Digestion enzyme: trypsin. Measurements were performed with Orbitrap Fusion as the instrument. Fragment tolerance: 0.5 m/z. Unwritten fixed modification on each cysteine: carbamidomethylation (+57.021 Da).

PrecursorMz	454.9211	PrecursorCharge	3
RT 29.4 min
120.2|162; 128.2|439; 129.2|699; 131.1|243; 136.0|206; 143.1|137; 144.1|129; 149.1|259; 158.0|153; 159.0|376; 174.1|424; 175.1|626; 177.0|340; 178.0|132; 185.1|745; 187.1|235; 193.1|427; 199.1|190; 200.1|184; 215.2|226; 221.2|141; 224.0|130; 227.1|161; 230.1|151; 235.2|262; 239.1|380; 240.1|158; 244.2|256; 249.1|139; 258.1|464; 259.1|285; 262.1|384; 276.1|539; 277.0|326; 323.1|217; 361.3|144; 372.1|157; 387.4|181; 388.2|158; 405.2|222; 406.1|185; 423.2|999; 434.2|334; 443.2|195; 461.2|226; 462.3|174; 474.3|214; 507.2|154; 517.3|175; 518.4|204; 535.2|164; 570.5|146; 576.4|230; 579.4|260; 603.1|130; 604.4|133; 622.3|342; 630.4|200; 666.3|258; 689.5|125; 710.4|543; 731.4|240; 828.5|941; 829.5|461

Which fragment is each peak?
175.1: y1; 517.3: y4; 630.4: y5; 731.4: y6; 828.5: y7; 535.2: b5; 518.4: b5-17; 185.1: a2; 829.5: y7 isotope

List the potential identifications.
LVANHPTLENVR - high, 98%

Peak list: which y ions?
y1, y4, y5, y6 and y7.

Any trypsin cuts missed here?
No.